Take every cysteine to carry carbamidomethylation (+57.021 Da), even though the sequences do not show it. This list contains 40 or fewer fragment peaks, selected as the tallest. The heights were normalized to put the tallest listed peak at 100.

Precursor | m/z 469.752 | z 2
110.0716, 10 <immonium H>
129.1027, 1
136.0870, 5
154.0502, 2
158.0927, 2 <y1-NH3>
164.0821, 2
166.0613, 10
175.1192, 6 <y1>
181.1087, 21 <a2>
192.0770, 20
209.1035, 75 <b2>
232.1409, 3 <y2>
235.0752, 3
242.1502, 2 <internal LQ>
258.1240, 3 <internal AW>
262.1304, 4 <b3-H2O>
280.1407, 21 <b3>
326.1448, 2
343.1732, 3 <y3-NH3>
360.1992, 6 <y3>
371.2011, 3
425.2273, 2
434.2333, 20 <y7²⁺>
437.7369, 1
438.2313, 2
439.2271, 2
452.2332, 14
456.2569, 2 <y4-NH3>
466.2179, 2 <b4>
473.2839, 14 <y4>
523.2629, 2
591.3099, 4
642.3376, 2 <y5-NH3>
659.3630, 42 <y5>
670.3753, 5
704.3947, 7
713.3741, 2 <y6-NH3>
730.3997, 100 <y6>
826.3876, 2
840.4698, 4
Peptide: AHAWLQGR - very strong, 99%
Intensity explained: 78%
Protein: MoxR-related protein (VC_A0175, Q9KMZ1)
Order taken from the database: none

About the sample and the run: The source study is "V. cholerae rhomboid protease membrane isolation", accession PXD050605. Sample from Vibrio cholerae O1 biovar El Tor str. N16961. The sample: strain: N16961; material: membrane fraction; fraction: gel band 10. Protease for the digest: trypsin. MS/MS acquired on Orbitrap Fusion Lumos.